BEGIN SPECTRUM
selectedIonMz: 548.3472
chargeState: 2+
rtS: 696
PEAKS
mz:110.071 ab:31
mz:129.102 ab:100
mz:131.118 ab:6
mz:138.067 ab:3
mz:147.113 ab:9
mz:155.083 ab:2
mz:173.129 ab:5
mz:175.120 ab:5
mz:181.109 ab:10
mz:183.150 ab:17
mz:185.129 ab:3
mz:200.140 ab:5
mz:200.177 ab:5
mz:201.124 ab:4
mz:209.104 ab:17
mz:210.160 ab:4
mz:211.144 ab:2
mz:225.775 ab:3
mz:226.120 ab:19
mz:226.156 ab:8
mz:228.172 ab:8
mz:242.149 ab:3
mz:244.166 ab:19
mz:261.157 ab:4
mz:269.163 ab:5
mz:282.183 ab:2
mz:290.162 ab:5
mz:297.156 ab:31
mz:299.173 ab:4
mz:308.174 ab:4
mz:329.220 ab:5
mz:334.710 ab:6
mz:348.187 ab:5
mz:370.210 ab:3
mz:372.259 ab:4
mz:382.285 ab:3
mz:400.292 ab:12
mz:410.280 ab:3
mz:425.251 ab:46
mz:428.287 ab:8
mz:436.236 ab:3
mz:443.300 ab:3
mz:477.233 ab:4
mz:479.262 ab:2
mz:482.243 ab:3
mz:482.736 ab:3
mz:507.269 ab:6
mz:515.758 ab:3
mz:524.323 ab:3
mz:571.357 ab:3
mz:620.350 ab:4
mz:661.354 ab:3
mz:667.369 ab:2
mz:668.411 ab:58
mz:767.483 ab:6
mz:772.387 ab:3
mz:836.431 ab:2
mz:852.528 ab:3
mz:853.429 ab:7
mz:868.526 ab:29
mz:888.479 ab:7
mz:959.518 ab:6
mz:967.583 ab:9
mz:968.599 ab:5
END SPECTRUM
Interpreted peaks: 147.113 (y1 +K); 244.166 (y2 +P); 372.259 (y3 +K); 443.300 (y4 +A); 571.357 (y6 +GA); 668.411 (y7 +P); 334.710 (y7^2); 767.483 (y8 +V); 868.526 (y9 +T); 967.583 (y10 +V); 228.172 (b2 +KV); 329.220 (b3 +T); 428.287 (b4 +V); 852.528 (b9); 129.102 (y1-18); 226.156 (y2-18); 210.160 (b2-18); 211.144 (b2-17); 410.280 (b4-18); 200.177 (a2); 400.292 (a4); 226.120 (internal-PGA); 297.156 (internal-PGAA); 425.251 (internal-PGAAK)
Proposed peptide: KVTVPGAAKPK
Match confidence: 99%
Mods: none
Formula: C50H90N14O13
Precursor mass error: -1.2 ppm
Share of listed intensity explained: 65%
Bond coverage: 9 of 10
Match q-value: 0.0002
Residues the ladder does not order: G6-A7

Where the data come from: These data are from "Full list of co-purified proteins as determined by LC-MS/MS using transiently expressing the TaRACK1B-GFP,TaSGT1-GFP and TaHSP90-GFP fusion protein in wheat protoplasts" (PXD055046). The material is from Triticum aestivum. GFP-tagged wheat proteins TaRACK1B, TaSGT1 and TaHSP90 were transiently expressed in wheat protoplasts and immunoprecipitated to identify their co-purifying interacting proteins by LC-MS/MS. Each run holds the pull-down of one bait protein. Cleaved with trypsin. Ion dissociation was performed by HCD.